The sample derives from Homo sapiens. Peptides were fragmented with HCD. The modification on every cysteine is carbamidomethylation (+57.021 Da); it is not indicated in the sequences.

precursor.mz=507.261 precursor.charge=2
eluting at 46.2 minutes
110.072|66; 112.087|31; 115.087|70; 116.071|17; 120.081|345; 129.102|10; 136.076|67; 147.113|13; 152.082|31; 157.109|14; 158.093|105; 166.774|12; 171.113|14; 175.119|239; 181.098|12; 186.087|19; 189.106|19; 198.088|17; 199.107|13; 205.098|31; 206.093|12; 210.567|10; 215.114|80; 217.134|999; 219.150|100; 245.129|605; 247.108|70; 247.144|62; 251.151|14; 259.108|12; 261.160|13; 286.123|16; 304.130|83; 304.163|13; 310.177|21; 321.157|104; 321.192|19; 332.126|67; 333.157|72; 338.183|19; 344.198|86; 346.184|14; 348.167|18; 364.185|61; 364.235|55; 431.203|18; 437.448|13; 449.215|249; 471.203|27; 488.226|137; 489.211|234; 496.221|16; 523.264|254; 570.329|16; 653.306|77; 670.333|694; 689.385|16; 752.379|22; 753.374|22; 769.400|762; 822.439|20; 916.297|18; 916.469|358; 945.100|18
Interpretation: PFVFGQYR
Confidence: 90%
Mods: none
Molecular formula: C50H68N12O11
Neutral mass: 1012.507 Da
Stretches of unproven order: G5-Q6
Fragment ions:
m/z 175.119: y1
m/z 338.183: y2
m/z 523.264: y4
m/z 670.333: y5
m/z 769.400: y6
m/z 916.469: y7
m/z 245.129: b2
m/z 344.198: b3
m/z 157.109: y1-18
m/z 158.093: y1-17
m/z 321.157: y2-17
m/z 449.215: y3-17
m/z 653.306: y5-17
m/z 752.379: y6-17
m/z 217.134: a2
m/z 186.087: internal-GQ
m/z 205.098: internal-FG
m/z 219.150: internal-FV-28
m/z 247.144: internal-FV
m/z 333.157: internal-FGQ
m/z 496.221: internal-FGQY
m/z 112.087: immonium R-17
m/z 120.081: immonium F
m/z 136.076: immonium Y